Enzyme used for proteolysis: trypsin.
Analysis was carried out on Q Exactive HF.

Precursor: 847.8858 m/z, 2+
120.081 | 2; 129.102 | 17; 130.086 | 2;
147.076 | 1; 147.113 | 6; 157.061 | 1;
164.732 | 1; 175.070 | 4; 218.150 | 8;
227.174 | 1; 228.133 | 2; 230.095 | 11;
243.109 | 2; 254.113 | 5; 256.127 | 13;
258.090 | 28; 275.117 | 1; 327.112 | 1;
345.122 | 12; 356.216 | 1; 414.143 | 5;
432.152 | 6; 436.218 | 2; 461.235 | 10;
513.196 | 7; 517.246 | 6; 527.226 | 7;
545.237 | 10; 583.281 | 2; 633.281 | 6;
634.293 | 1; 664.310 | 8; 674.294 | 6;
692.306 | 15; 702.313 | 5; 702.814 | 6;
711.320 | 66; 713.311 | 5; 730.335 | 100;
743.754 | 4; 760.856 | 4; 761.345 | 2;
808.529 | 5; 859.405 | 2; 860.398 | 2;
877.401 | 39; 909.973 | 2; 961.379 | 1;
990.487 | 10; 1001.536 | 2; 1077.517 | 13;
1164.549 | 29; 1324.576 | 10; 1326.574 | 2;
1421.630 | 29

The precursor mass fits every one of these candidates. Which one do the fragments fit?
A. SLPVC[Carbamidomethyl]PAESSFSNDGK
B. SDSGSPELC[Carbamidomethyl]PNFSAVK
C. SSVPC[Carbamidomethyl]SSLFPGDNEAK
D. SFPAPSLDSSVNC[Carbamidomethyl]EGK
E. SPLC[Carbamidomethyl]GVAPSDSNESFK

C, that is, SSVPC[Carbamidomethyl]SSLFPGDNEAK.

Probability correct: 0.99
Matched peaks:
* 730.335 = y7
* 711.320 = y13++
* 877.401 = y8
* 1421.630 = y13
* 1164.549 = y11
* 258.090 = internal PC[Carbamidomethyl]
* 129.102 = y1-H2O
* 692.306 = internal PC[Carbamidomethyl]SSLF
* 1077.517 = y10
* 256.127 = b3-H2O
* 345.122 = internal PC[Carbamidomethyl]S
* 230.095 = internal PC[Carbamidomethyl]-CO
* 990.487 = y9
* 461.235 = y4
* 1324.576 = y12
* 545.237 = internal PC[Carbamidomethyl]SSL
* 218.150 = y2
* 513.196 = internal PGDNE
* 633.281 = y6
* 702.814 = y13-H2O++ isotope
* 147.113 = y1
* 432.152 = internal PC[Carbamidomethyl]SS
* 702.313 = y13-H2O++
* 713.311 = y7-NH3
* 760.856 = y14++
* 175.070 = b2
* 120.081 = immonium F
* 130.086 = y1-NH3
* 327.112 = internal PC[Carbamidomethyl]S-H2O
* 147.076 = a2
* 157.061 = b2-H2O